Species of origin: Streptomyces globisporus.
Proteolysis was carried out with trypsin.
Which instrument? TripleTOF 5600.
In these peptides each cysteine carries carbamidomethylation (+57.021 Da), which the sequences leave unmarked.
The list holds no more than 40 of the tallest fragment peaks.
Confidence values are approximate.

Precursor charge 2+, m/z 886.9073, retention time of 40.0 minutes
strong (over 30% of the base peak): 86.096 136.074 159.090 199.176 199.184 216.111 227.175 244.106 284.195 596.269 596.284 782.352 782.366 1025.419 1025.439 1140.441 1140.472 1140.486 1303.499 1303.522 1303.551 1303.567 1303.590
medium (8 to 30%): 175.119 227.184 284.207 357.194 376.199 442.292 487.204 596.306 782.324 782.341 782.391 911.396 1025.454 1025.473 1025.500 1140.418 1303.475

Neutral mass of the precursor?
Taking the proton mass 1.00728 off the m/z and then multiplying by 2 gives 1771.800 Da.

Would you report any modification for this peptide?
Modifications to report: none.

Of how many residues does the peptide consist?
14 amino acid residues.

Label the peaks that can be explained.
y_1 = 175.12, y_3 = 376.20, y_5 = 596.28, y_6 = 782.35, y_7 = 911.40, y_8 = 1025.44, y_9 = 1140.47, y_10 = 1303.52, b_2 = 227.18, b_3 = 284.20, a_2 = 199.18, int(GW-CO) = 216.11, int(GW) = 244.11, int(LGW) = 357.19, immonium L/I = 86.10, immonium Y = 136.07, immonium W = 159.09

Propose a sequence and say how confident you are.
ILGWYDNEWGYSNR
Chance of being right: 0.99

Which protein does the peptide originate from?
NAD-dependent glyceraldehyde-3-phosphate dehydrogenase (EC) (SGL43_04840, A0ABN8VAE4), residues 311 to 324 (not unique: other genes encoding it, 1).

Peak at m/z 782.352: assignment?
m/z 782.352 is labelled y_6, which refers to the last 6 residues (WGYSNR), charge 1+.

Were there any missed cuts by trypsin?
No missed sites.